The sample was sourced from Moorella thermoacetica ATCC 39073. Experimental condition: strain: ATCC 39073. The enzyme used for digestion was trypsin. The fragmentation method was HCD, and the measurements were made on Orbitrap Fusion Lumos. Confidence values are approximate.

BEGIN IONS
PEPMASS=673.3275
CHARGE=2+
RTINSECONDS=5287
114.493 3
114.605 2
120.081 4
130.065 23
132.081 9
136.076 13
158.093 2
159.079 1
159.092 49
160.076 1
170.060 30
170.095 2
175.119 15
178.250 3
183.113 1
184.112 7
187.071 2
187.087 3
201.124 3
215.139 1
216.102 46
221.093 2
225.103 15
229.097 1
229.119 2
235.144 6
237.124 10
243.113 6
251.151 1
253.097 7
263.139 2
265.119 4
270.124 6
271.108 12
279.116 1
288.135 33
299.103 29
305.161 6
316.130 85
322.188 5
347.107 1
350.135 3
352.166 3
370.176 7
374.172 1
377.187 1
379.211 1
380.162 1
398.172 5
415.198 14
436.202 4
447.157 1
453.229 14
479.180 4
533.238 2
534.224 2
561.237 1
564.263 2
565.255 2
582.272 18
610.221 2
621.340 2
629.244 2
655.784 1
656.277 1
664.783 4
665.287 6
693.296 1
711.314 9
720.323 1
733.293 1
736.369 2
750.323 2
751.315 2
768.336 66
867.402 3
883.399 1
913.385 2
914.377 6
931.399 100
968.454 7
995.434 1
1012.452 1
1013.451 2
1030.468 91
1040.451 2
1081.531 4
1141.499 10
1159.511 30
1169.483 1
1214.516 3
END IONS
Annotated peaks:
120.081 → Imm-F
136.076 → Imm-Y
158.093 → y1-17
175.119 → y1
237.124 → a2
265.119 → b2
305.161 → y2-17
322.188 → y2
379.211 → y3
621.340 → y5
736.369 → y6
867.402 → y7
968.454 → y8
1081.531 → y9
Candidate: TYITMDLEGFR (strong, 90%)
Calculated mass: 1344.6384 Da; Share of listed intensity explained: 9%; Measured neutral mass: 1344.640 Da; Order not shown by the fragments: T1-Y2, L7-E8